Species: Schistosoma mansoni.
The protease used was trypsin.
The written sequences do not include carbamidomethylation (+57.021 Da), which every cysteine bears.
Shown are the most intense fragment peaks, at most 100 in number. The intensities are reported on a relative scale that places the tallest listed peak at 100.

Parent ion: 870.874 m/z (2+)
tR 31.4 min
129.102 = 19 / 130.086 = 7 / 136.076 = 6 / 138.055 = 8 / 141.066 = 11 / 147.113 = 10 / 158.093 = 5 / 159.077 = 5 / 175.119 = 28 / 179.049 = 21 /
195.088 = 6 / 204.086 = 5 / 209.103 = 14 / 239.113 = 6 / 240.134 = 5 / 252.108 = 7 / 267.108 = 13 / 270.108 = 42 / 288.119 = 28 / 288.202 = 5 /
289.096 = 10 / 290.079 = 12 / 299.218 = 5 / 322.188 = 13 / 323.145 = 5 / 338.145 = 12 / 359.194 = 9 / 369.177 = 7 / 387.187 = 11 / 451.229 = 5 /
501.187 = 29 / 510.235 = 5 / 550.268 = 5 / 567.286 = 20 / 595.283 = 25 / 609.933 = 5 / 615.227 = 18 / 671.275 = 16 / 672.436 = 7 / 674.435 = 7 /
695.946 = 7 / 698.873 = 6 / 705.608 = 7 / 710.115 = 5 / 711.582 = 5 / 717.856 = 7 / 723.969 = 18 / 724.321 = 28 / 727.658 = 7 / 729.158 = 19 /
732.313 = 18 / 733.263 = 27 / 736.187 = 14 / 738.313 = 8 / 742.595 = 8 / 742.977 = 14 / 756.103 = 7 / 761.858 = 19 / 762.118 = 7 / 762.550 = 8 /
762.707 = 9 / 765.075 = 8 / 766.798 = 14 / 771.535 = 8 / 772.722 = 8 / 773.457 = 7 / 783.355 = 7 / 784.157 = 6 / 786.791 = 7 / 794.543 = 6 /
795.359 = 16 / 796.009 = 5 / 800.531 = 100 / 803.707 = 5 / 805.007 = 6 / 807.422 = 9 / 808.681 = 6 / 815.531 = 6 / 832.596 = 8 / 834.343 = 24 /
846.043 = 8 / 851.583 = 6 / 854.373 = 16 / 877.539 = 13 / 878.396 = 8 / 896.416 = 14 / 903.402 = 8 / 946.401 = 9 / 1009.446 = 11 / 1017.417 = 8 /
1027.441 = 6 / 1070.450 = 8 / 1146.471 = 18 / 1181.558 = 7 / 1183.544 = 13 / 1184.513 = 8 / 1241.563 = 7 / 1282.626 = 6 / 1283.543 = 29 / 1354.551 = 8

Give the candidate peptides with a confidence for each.
ASEVAHEATMVNHGQC - 99%

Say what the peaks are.
270.108 b3-H2O, 501.187 y4, 1283.543 y11, 724.321 b7, 288.119 b3, 595.283 b6, 179.049 y1, 567.286 a6, 1146.471 y10, 615.227 y5, 795.359 b8, 896.416 b9, 290.079 y2-NH3, 338.145 internal AHE, 141.066 b2-H2O, 387.187 b4, 1009.446 b10-H2O, 289.096 y2-H2O, 946.401 y8, 359.194 a4, 878.396 b9-H2O, 1017.417 y9, 1354.551 y12, 369.177 b4-H2O, 1027.441 b10, 159.077 b2, 323.145 internal HGQ

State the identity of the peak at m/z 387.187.
Peak m/z 387.187 -> b4: the first 4 residues (ASEV), charge 1+.

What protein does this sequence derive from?
Aldehyde dehydrogenase,putative (G4LWI3), residues 277 to 292.

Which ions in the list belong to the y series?
y1, y4, y5, y8, y9, y10, y11 and y12.